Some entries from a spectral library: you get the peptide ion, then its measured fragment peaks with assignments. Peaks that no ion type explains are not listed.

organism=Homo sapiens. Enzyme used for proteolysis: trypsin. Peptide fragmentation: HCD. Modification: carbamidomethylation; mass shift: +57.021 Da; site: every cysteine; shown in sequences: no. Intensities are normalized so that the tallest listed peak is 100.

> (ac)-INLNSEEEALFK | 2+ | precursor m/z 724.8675
102.056   7.3 <imm(E)>
120.081   49.8 <imm(F)>
128.107   100.0 <a1>
129.102   29.1 <y1-H2O>
130.086   13.3 <y1-NH3>
147.113   21.8 <y1>
200.139   6.0 <NL-CO internal>
201.087   3.5 <EA internal>
202.083   4.5 <NS internal>
217.082   3.6 <SE internal>
228.135   10.8 <NL internal>
242.150   10.8 <a2>
252.134   15.1 <b2-H2O>
253.118   14.6 <b2-NH3>
270.145   66.8 <b2>
276.170   4.0 <y2-H2O>
294.181   29.6 <y2>
330.129   9.6 <EEA internal>
346.126   3.4 <SEE internal>
383.231   9.9 <b3>
407.266   13.9 <y3>
460.170   3.6 <NSEE internal>
478.304   15.9 <y4>
607.347   8.9 <y5>
736.392   10.2 <y6>
865.434   6.0 <y7>
952.464   12.4 <y8>
1049.479   6.1 <y9-NH3>
1066.508   11.4 <y9>
1179.591   6.4 <y10>
How sure: 0.99

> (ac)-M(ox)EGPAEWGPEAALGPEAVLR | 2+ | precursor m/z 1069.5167
159.091   3.7 <imm(W)>
175.119   18.5 <y1>
185.127   3.9 <AL internal>
190.054   20.0 <b1>
226.118   3.8 <GPA internal>
288.203   18.1 <y2>
298.140   47.7 <PAE internal>
319.096   3.9 <b2>
355.161   32.8 <EGPA internal>
376.119   16.7 <b3>
387.272   4.7 <y3>
473.169   29.1 <b4>
541.242   16.7 <PAEWG internal>
544.208   30.0 <b5>
611.842   4.3 <y12^2>
673.248   35.3 <b6>
684.407   26.8 <y6>
741.426   51.7 <y7>
854.509   20.8 <y8>
859.330   18.0 <b7>
881.962   6.6 <y17^2>
916.351   16.4 <b8>
925.543   13.7 <y9>
965.986   6.1 <y19-H2O^2>
996.584   8.2 <y10>
1037.510   4.2 <p-CH4SO^2>
1222.682   38.1 <y12>
1279.702   100.0 <y13>
1465.777   60.8 <y14>
1594.820   31.2 <y15>
How sure: 0.99

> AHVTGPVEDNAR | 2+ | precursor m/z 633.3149
155.082   1.1 <GP internal>
175.119   8.6 <y1>
181.109   15.8 <a2>
197.129   1.0 <PV internal>
201.124   1.6 <VT internal>
209.104   100.0 <b2>
209.140   6.5 <HV-CO internal>
237.135   7.8 <HV internal>
240.135   2.0 <VTG-H2O internal>
246.156   1.6 <y2>
258.145   3.1 <VTG internal>
280.177   1.1 <a3>
290.161   2.9 <b3-H2O>
308.172   30.9 <b3>
320.173   1.1 <HVT-H2O internal>
338.183   1.6 <HVT internal>
343.173   1.8 <y3-NH3>
360.199   17.4 <y3>
391.209   1.5 <b4-H2O>
409.221   3.5 <b4>
441.197   1.1 <PVED internal>
448.231   1.2 <b5-H2O>
466.242   2.1 <b5>
475.225   4.7 <y4>
597.798   1.7 <y11^2>
604.268   3.4 <y5>
783.365   1.1 <y7-NH3>
800.390   14.1 <y7>
840.389   2.2 <y8-NH3>
857.411   26.9 <y8>
940.451   3.3 <y9-H2O>
941.436   2.6 <y9-NH3>
958.459   61.6 <y9>
1039.523   2.7 <y10-H2O>
1040.503   2.0 <y10-NH3>
1057.528   34.1 <y10>
How sure: 0.99